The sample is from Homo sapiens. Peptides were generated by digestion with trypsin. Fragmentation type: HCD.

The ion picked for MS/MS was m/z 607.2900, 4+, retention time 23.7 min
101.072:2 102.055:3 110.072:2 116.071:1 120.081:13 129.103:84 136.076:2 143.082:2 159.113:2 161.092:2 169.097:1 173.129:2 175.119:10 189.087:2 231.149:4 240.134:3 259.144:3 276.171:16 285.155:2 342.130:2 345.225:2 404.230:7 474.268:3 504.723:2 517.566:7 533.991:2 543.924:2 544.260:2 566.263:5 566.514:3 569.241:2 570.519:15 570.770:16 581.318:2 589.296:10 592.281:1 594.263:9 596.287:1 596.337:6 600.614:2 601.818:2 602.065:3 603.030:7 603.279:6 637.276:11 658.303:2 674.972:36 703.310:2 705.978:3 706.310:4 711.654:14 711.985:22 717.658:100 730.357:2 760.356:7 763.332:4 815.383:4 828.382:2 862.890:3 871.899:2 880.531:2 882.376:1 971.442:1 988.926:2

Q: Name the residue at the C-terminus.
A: That is arginine (R).

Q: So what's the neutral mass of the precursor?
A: 2425.131 Da, found by subtracting 1.00728 from the m/z and multiplying the difference by 4.

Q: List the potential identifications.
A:
- FKQLETEQREEQC(cam)REMER, highly likely

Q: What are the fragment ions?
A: 101.072: imm. Q; 102.055: imm. E; 120.081: imm. F; 175.119: y1; 259.144: b2-17; 276.171: b2; 404.230: b3; 504.723: y7^2+; 517.566: y11^3+; 569.241: y8^2+; 570.519: y17^4+; 570.770: y17^4+ M+1; 594.263: y13^3+; 603.030: p-17^4+; 603.279: p-17^4+ M+1; 637.276: y14^3+; 674.972: y15^3+; 717.658: y16^3+; 760.356: y17^3+; 882.376: y13-17^2+